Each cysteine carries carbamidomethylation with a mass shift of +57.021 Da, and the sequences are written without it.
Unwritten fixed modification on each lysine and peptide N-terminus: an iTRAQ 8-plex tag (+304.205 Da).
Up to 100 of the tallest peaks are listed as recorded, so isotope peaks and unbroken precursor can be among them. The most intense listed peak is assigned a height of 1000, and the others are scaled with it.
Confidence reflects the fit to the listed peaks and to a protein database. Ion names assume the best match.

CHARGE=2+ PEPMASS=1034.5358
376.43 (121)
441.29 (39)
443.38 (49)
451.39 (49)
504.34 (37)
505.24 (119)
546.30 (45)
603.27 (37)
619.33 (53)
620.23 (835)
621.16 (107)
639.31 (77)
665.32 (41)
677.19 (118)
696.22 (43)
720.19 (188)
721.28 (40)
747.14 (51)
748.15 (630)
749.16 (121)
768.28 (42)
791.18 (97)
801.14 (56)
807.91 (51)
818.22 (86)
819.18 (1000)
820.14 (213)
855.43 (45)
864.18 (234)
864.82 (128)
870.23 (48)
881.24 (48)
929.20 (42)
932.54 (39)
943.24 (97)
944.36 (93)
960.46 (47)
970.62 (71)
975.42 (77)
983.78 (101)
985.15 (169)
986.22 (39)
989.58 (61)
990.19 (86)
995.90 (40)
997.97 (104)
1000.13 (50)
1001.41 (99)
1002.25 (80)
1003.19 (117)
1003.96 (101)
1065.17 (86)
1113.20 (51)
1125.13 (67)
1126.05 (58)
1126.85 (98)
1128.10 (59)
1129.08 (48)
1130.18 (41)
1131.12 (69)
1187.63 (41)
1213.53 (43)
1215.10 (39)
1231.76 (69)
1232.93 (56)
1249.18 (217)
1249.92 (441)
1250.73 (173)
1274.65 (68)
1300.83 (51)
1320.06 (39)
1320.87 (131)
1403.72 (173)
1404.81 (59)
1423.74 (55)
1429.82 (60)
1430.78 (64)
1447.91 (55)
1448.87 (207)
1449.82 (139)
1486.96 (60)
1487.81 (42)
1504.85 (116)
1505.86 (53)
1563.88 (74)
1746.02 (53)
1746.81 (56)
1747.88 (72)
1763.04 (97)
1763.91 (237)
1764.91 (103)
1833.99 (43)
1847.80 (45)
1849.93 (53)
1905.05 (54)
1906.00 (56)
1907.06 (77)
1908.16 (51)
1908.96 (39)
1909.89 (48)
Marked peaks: 451.39 y1 +K, 665.32 y3 +TP(ox), 1249.92 y9, 1320.87 y10 +A, 1448.87 y12 +GA, 1563.88 y13 +D, 376.43 b1 +A, 505.24 b2 +E, 620.23 b3 +D, 677.19 b4 +G, 748.15 b5 +A, 819.18 b6 +A, 1187.63 b10, 1274.65 b11 +S, 1403.72 b12 +E, 1504.85 b13 +T, 546.30 y2-H2O, 1430.78 y12-H2O, 720.19 a5, 791.18 a6, 975.42 a8, 621.16 b3 13C, 749.16 b5 13C, 820.14 b6 13C, 1250.73 y9 13C, 1404.81 b12 13C, 1449.82 y12 13C, 1505.86 b13 13C
Peptide matches:
#1 AEDGAAPSPSSETP(ox)K	probable, 90%
Modified residues: oxidation on P14; Formula: C73[13C]14H142N22[15N]2O33; Error: -0.5 ppm; Matched intensity: 52%; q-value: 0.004; Measured neutral mass: 2067.057 Da; Stretches of unproven order: P7-S10

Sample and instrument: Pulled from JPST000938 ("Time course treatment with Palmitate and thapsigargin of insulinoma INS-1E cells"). In terms of species, the sample is from Rattus rattus. Recorded for this sample: material: INS-1E insulinoma cells; strain: INS-1E. The digest was prepared with trypsin. Data were collected with CID fragmentation on LTQ Orbitrap Velos. Fragments were measured at unit resolution, so match them within 0.5 m/z.